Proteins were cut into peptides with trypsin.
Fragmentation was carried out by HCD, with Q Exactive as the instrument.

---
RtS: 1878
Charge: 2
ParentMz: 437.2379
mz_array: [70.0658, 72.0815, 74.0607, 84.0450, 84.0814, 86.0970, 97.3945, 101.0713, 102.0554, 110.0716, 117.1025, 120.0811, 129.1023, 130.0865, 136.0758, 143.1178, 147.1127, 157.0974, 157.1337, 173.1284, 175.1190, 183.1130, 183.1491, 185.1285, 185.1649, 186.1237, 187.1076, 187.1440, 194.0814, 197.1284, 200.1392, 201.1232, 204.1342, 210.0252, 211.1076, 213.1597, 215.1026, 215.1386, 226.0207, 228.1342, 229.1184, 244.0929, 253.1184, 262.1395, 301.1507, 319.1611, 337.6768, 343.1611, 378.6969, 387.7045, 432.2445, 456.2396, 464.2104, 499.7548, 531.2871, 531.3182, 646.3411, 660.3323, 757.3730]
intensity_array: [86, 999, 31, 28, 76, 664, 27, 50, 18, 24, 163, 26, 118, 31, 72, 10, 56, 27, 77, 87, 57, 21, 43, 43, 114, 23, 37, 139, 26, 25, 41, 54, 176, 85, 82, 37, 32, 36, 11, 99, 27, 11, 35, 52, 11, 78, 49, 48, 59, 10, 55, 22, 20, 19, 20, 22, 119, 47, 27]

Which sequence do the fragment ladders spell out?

Neutral precursor mass: 872.461 Da, from m/z 437.2379 at charge 2+.

The y ions, taken from the C-terminus, build up from water plus a proton (19.018):
y1 147.1127: +128.0949 = K
y2 204.1342: +57.0215 = G
y3 319.1611: +115.0269 = D
y4 432.2445: +113.0834 = L/I
y5 531.3182: +99.0737 = V
y6 646.3411: +115.0229 = D
Delta mass, final y ion to intact peptide (MH+): 227.13 = a gap, perhaps A + R, or L/I + N, or Q + V

From the N-terminus, the b series, with one proton (1.007) as its origin:
b2 228.1342: +227.1269 = a gap, perhaps A + R, or L/I + N, or Q + V
b3 343.1611: +115.0269 = D

The steps fix (227.1269 Da)DVLDGK, where a mass stands for residues that they leave open. Any L could be I.

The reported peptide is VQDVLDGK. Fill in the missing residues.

VQ weighs 227.127, for the gap of 227.1269.
The peptide's calculated mass is 872.460 Da.

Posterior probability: 0.99
Matched peaks: {"imm(V)": 72.0815, "imm(L/I)": 86.0970, "y2": 204.1342, "y6": 646.3411, "y1-H2O": 129.1023, "int VL-CO": 185.1649, "b2": 228.1342, "b2-NH3": 211.1076, "y3": 319.1611, "imm(K-NH3)": 84.0814, "y7-H2O++": 378.6969, "y1": 147.1127, "y4": 432.2445, "int LD-CO": 201.1232, "imm(Q)": 101.0713, "b3": 343.1611, "a2": 200.1392, "y2-NH3": 187.1076, "int VL": 213.1597, "int DV": 215.1026, "y1-NH3": 130.0865, "imm(Q-NH3)": 84.0450, "int LD": 229.1184, "y7-NH3": 757.3730, "y2-H2O": 186.1237, "y5": 531.3182, "y3-H2O": 301.1507, "int QD": 244.0929, "y7++": 387.7045}